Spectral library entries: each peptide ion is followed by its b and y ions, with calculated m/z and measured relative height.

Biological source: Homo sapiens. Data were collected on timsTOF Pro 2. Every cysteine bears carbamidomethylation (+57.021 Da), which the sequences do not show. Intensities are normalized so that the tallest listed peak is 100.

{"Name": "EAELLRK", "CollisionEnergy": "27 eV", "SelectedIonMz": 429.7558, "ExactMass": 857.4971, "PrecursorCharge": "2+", "mass_to_charge": [729.462, 712.399, 658.425, 529.382, 416.298, 330.130, 303.214], "rel_int": [18, 16, 100, 91, 40, 21, 27], "ion": ["y6", "b6", "y5", "y4", "y3", "b3", "y2"]}

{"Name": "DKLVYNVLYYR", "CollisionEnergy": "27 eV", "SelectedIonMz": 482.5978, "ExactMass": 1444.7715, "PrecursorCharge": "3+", "mass_to_charge": [990.504, 832.456, 827.441, 733.388, 713.398, 619.345, 614.330, 501.246, 456.282, 367.198, 357.213, 357.203, 338.182, 251.126], "rel_int": [19, 24, 16, 73, 31, 24, 83, 100, 16, 34, 24, 13, 26, 29], "ion": ["y7", "b7", "y6", "b6", "y5", "b5", "y4", "y3", "b4", "b6^2+", "b3", "y5^2+", "y2", "y3^2+"]}

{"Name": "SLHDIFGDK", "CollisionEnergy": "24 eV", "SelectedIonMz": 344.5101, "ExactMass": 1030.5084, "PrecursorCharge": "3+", "mass_to_charge": [694.341, 579.314, 566.293, 466.230, 453.209, 416.203, 338.182, 319.161, 262.140, 201.123], "rel_int": [24, 24, 23, 74, 100, 30, 32, 36, 44, 44], "ion": ["y6", "y5", "b5", "y4", "b4", "y7^2+", "b3", "y3", "y2", "b2"]}

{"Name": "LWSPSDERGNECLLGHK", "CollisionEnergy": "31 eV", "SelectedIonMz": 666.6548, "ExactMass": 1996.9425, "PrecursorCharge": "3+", "mass_to_charge": [1312.643, 1271.565, 942.937, 926.426, 849.897, 806.381, 757.854, 716.302, 714.338, 686.314, 656.825, 567.361, 454.277, 387.203, 300.171], "rel_int": [16, 8, 28, 14, 45, 100, 32, 15, 13, 10, 18, 14, 18, 16, 25], "ion": ["y11", "b11", "y16^2+", "b16^2+", "y15^2+", "y14^2+", "y13^2+", "b12^2+", "y12^2+", "b6", "y11^2+", "y5", "y4", "b3", "b2"]}

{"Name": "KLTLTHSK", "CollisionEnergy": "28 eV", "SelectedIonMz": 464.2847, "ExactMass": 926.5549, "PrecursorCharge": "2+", "mass_to_charge": [799.467, 781.457, 694.425, 686.383, 585.336, 557.366, 472.251, 371.204, 242.186, 234.145], "rel_int": [82, 26, 32, 100, 40, 31, 31, 53, 31, 24], "ion": ["y7", "b7", "b6", "y6", "y5", "b5", "y4", "y3", "b2", "y2"]}

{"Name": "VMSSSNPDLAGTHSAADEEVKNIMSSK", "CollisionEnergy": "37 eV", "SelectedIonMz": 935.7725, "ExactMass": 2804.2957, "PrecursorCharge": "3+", "mass_to_charge": [1384.616, 1353.621, 1288.101, 1244.585, 1201.069, 1177.550, 1157.553, 1100.531, 1052.005, 1035.550, 994.491, 906.508, 902.431, 873.920, 818.335, 807.439, 692.812, 679.344, 606.255, 582.800, 452.217, 321.177], "rel_int": [52, 14, 69, 35, 47, 14, 42, 100, 56, 50, 67, 58, 29, 63, 42, 33, 39, 48, 33, 84, 49, 71], "ion": ["b14", "y26^2+", "y25^2+", "y24^2+", "y23^2+", "b23^2+", "y22^2+", "y21^2+", "y20^2+", "y9", "y19^2+", "y8", "y17^2+", "y16^2+", "b8", "y7", "b14^2+", "y6", "b6", "y10^2+", "y4", "y3"]}

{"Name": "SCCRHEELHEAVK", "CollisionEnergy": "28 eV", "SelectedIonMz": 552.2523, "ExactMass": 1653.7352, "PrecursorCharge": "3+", "mass_to_charge": [1072.430, 959.346, 830.303, 825.446, 705.288, 704.344, 701.261, 696.404, 669.769, 605.248, 583.320, 564.202, 536.719, 480.177, 446.261, 415.655, 248.070], "rel_int": [36, 20, 44, 22, 100, 30, 27, 27, 38, 47, 25, 20, 46, 32, 16, 43, 42], "ion": ["b8", "b7", "b6", "y7", "b11^2+", "y11^2+", "b5", "y6", "b10^2+", "b9^2+", "y5", "b4", "b8^2+", "b7^2+", "y4", "b6^2+", "b2"]}

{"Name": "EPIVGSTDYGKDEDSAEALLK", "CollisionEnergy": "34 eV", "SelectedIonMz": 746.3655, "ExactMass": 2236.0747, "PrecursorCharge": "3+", "mass_to_charge": [1275.643, 1090.526, 1054.523, 1005.997, 975.499, 962.447, 949.455, 899.921, 871.410, 846.457, 827.894, 799.383, 777.370, 731.430, 719.857, 644.398, 638.325, 574.285, 573.361, 496.277, 444.318, 439.255], "rel_int": [16, 11, 25, 33, 35, 27, 24, 55, 30, 10, 30, 4, 38, 4, 100, 21, 52, 43, 25, 16, 41, 37], "ion": ["y12", "y10", "y20^2+", "y19^2+", "y9", "b9", "y18^2+", "y17^2+", "y16^2+", "y8", "y15^2+", "b8", "y14^2+", "y7", "y13^2+", "y6", "y12^2+", "b11^2+", "y5", "b5", "y4", "b4"]}

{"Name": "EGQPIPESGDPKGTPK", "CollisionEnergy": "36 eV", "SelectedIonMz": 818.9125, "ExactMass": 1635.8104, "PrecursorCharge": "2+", "mass_to_charge": [1393.659, 1322.695, 1235.590, 1225.642, 1112.558, 1015.505, 1010.443, 895.416, 886.463, 799.431, 751.362, 742.409, 627.382, 525.267, 412.183, 402.235, 315.130, 244.166], "rel_int": [6, 20, 9, 19, 100, 15, 31, 15, 32, 14, 21, 31, 58, 66, 7, 18, 30, 29], "ion": ["b14", "y13", "b12", "y12", "y11", "y10", "b10", "b9", "y9", "y8", "b7", "y7", "y6", "b5", "b4", "y4", "b3", "y2"]}

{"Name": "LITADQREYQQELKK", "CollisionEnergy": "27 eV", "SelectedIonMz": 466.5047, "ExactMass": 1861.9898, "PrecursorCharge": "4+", "mass_to_charge": [936.515, 818.918, 798.447, 773.452, 768.394, 732.876, 675.362, 645.393, 642.346, 611.333, 517.334, 388.292, 275.208], "rel_int": [24, 28, 22, 34, 50, 91, 100, 43, 26, 55, 32, 62, 46], "ion": ["y7", "y13^2+", "b7", "y6", "y12^2+", "y11^2+", "y10^2+", "y5", "b6", "y9^2+", "y4", "y3", "y2"]}

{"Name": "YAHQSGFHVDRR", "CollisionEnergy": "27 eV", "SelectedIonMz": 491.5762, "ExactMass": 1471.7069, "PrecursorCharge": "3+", "mass_to_charge": [1101.555, 973.496, 791.347, 682.374, 655.329, 649.805, 644.279, 619.810, 551.281, 500.225, 487.252, 446.247, 443.736, 372.167, 331.220], "rel_int": [28, 19, 29, 22, 54, 23, 13, 34, 100, 15, 53, 14, 38, 28, 20], "ion": ["y9", "y8", "b7", "y5", "y11^2+", "b11^2+", "b6", "y10^2+", "y9^2+", "b4", "y8^2+", "y3", "y7^2+", "b3", "y2"]}

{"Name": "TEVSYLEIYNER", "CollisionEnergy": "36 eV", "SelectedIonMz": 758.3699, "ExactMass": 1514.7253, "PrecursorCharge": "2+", "mass_to_charge": [1285.642, 1186.574, 1099.542, 936.479, 935.472, 823.394, 822.388, 694.352, 693.345, 581.268, 418.204, 417.198, 330.166, 231.098], "rel_int": [46, 34, 16, 30, 44, 100, 15, 33, 57, 64, 43, 100, 53, 70], "ion": ["y10", "y9", "y8", "y7", "b8", "y6", "b7", "y5", "b6", "y4", "y3", "b4", "b3", "b2"]}

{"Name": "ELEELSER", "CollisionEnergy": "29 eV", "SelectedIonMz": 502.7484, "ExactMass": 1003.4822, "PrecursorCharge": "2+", "mass_to_charge": [875.447, 762.363, 633.320, 504.278, 391.194, 372.177, 304.162], "rel_int": [19, 100, 47, 34, 32, 16, 17], "ion": ["y7", "y6", "y5", "y4", "y3", "b3", "y2"]}

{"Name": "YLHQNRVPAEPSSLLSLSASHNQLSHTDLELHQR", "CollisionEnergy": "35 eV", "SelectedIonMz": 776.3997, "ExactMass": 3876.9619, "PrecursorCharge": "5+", "mass_to_charge": [1348.697, 1235.613, 1208.617, 1201.614, 1200.125, 1148.581, 1143.583, 1087.041, 1079.574, 1043.525, 1011.522, 986.983, 943.467, 911.485, 910.474, 907.948, 896.971, 864.432, 853.455, 812.416, 796.913, 795.903, 795.447, 740.371, 738.881, 696.855, 682.363, 674.852, 653.339, 618.310, 604.812, 574.794, 553.320, 542.272, 540.291, 504.772, 456.246, 455.741, 440.236, 414.214, 406.712], "rel_int": [30, 25, 5, 12, 32, 11, 19, 40, 22, 53, 21, 34, 27, 50, 37, 27, 41, 25, 39, 14, 100, 43, 35, 40, 63, 40, 44, 45, 14, 44, 88, 52, 40, 80, 53, 48, 78, 50, 24, 39, 62], "ion": ["y11", "y10", "b10", "b22^2+", "y21^2+", "y9", "y20^2+", "y19^2+", "b9", "y18^2+", "y8", "y17^2+", "y16^2+", "b7", "y7", "y15^2+", "b16^2+", "y14^2+", "b15^2+", "b6", "b14^2+", "y13^2+", "y6", "b13^2+", "y12^2+", "b12^2+", "y5", "y11^2+", "b11^2+", "y10^2+", "b10^2+", "y9^2+", "y4", "b4", "b9^2+", "b8^2+", "b7^2+", "y7^2+", "y3", "b3", "b6^2+"]}